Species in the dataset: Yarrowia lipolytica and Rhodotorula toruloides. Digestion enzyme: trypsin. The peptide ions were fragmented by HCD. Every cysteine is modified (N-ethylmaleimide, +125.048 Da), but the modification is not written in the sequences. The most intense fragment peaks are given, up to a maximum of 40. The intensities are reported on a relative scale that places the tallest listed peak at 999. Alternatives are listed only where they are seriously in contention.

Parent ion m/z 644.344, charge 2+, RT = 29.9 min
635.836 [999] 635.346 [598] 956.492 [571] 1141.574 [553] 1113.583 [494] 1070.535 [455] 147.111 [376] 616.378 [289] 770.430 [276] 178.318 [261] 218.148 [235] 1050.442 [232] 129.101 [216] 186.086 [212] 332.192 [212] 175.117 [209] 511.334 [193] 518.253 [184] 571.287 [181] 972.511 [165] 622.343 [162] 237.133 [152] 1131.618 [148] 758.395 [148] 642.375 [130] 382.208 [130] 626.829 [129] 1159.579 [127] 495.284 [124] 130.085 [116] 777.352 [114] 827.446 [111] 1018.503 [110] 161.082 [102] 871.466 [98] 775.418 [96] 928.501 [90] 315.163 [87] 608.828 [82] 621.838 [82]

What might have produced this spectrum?
IRLQMQGENAK [near certain]

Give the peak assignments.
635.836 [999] [prec-NH3++] 635.346 [598] [prec-H2O++] 956.492 [571] [b8] 1141.574 [553] [b10] 1113.583 [494] [a10] 1070.535 [455] [b9] 147.111 [376] [y1] 616.378 [289] [unassigned] 770.430 [276] [b6] 178.318 [261] [unassigned] 218.148 [235] [y2] 1050.442 [232] [unassigned] 129.101 [216] [y1-H2O] 186.086 [212] [int QG] 332.192 [212] [y3] 175.117 [209] [unassigned] 511.334 [193] [b4] 518.253 [184] [y5] 571.287 [181] [b10++] 972.511 [165] [unassigned] 622.343 [162] [unassigned] 237.133 [152] [unassigned] 1131.618 [148] [unassigned] 758.395 [148] [unassigned] 642.375 [130] [b5] 382.208 [130] [unassigned] 626.829 [129] [unassigned] 1159.579 [127] [unassigned] 495.284 [124] [unassigned] 130.085 [116] [y1-NH3] 777.352 [114] [y7] 827.446 [111] [b7] 1018.503 [110] [y9] 161.082 [102] [unassigned] 871.466 [98] [unassigned] 775.418 [96] [unassigned] 928.501 [90] [a8] 315.163 [87] [y3-NH3] 608.828 [82] [unassigned] 621.838 [82] [unassigned]